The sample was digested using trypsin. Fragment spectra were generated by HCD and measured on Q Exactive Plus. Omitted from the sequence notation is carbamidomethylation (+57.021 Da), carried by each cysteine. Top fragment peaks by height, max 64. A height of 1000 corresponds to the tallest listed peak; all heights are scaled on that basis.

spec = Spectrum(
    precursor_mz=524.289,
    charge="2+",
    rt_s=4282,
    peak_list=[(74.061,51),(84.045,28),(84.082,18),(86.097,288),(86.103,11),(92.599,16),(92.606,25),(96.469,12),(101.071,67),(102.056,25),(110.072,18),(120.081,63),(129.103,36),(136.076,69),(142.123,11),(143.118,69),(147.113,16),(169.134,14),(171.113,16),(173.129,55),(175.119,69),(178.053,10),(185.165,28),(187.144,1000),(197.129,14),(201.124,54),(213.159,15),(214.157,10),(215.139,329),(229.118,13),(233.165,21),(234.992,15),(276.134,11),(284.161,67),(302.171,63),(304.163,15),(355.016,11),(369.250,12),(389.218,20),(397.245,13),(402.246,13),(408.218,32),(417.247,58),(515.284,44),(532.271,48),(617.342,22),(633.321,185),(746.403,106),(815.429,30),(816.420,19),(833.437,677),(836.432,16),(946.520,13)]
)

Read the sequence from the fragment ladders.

Since the precursor at m/z 524.289 has charge 2+, its neutral mass is 1046.563 Da.

We read the y series from the C-terminus, starting from water plus a proton (19.018):
y1 175.119: +156.101 = R
y2 304.163: +129.044 = E
y3 417.247: +113.084 = L/I
y4 532.271: +115.024 = D
y5 633.321: +101.050 = T
y6 746.403: +113.082 = L/I
y7 833.437: +87.034 = S
y8 946.520: +113.083 = L/I
MH+ minus the last y ion: 101.05 = T

b fragments, read from the N-terminus, starting with one proton (1.007):
b2 215.139: +214.132 = a gap consistent with L/I + T
b3 302.171: +87.032 = S

Peptide match TLSLTDIER; calc. mass 1046.561 Da. The mass differences alone cannot distinguish L from I.

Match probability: 99%
Assigned peaks:
74.061 a1
84.045 Imm-E-H2O
86.097 Imm-L/I
102.056 Imm-E
173.129 int(LS-CO)
175.119 y1
187.144 a2
197.129 b2-H2O
201.124 int(LS)
215.139 b2
229.118 int(DI)
284.161 b3-H2O
302.171 b3
304.163 y2
397.245 b4-H2O
408.218 y7-H2O²⁺
417.247 y3
515.284 prec-H2O²⁺
532.271 y4
633.321 y5
746.403 y6
815.429 y7-H2O
833.437 y7
946.520 y8